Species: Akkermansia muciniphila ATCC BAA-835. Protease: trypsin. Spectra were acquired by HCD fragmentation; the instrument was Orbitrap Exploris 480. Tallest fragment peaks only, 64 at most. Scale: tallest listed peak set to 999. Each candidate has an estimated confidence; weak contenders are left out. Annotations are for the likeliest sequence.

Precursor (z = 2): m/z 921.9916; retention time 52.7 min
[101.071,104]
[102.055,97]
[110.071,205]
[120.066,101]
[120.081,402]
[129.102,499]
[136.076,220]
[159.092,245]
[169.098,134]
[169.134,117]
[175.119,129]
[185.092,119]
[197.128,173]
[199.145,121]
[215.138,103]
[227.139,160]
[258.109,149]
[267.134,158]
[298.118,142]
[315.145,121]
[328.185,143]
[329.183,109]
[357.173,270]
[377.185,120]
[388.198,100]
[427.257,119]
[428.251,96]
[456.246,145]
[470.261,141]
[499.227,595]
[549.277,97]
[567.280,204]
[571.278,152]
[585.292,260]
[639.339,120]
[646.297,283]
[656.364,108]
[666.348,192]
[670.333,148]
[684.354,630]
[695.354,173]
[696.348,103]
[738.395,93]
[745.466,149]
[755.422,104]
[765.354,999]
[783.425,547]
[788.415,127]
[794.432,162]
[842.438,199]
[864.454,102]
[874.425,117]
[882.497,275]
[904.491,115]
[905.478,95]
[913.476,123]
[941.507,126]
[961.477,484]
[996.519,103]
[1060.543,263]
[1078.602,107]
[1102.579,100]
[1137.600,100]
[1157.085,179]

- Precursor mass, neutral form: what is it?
  Neutral mass = 2 × (m/z − 1.00728) = 1841.969 Da.

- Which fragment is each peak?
  a2 = 101.071 | y1-H2O = 102.055 | y1 = 120.066 | immonium F = 120.081 | immonium W = 159.092 | VP-CO internal = 169.134 | PS internal = 185.092 | VP internal = 197.128 | VV internal = 199.145 | b3 = 258.109 | y2 = 267.134 | WQ internal = 315.145 | VLD internal = 328.185 | a4 = 329.183 | b4 = 357.173 | y3-H2O = 377.185 | VLDV internal = 427.257 | b5 = 470.261 | PSWQ internal = 499.227 | b6-H2O = 567.280 | b6 = 585.292 | PSWQF internal = 646.297 | a7 = 656.364 | b7-H2O = 666.348 | b7 = 684.354 | PVPSWQ internal = 695.354 | y6 = 765.354 | b8 = 783.425 | b9 = 882.497 | precursor-NH3^2 = 913.476 | y8 = 961.477 | y9 = 1060.543 | b11 = 1078.602

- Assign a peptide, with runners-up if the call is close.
  AGEVLDVVVPVPSWQFT
Estimated confidence: 0.99

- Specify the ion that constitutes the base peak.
  m/z 765.354 is due to y6, that is, the last 6 residues (PSWQFT), charge 1+.

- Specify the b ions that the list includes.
  b3, b4, b5, b6, b7, b8, b9 and b11.